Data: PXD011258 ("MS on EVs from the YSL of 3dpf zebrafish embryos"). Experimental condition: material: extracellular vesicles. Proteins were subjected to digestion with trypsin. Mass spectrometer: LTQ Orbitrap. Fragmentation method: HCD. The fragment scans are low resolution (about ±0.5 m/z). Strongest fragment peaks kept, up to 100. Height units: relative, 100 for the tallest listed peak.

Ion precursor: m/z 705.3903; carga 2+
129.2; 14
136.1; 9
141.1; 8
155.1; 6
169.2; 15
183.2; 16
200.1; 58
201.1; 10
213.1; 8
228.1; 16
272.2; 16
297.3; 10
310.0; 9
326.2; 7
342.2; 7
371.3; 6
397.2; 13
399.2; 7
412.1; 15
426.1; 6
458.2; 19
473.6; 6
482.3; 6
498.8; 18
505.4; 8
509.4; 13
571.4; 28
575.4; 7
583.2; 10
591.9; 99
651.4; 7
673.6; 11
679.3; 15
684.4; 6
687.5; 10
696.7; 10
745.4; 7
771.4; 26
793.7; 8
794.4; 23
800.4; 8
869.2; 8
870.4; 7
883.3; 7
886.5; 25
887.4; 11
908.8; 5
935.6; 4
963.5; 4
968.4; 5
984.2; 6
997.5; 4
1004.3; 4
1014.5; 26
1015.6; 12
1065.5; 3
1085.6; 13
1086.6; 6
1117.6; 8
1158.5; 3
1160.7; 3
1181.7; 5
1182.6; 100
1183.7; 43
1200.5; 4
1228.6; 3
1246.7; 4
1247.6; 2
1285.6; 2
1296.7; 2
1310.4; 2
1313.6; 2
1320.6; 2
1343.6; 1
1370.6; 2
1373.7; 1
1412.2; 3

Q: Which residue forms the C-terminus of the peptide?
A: Arginine (R).

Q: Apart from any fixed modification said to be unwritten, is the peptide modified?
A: None to report.

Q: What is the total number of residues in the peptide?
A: The peptide is 13 residues long.

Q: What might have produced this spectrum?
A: NIPAQDSIISVPR - confident, 99%

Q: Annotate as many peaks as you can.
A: a2 200.1, b2 228.1, y2 272.2, a3 297.3, y3 371.3, y4 458.2, y9-H2O 2+ 498.8, y5 571.4, y11 2+ 591.9, y6 684.4, y7 771.4, y8 886.5, y8 isotope 887.4, b9-NH3 935.6, y9-NH3 997.5, y9 1014.5, y9 isotope 1015.6, y10 1085.6, y10 isotope 1086.6, y11 1182.6, y11 isotope 1183.7

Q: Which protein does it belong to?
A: Uncharacterized protein LOC570656 precursor (adam9b, A9JSX7), residues 393 to 405.

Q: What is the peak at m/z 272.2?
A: The peak at m/z 272.2 is the ion y2, which here means the last 2 residues (PR), charge 1+.

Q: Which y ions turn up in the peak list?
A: y2, y3, y4, y5, y6, y7, y8, y9, y10 and y11.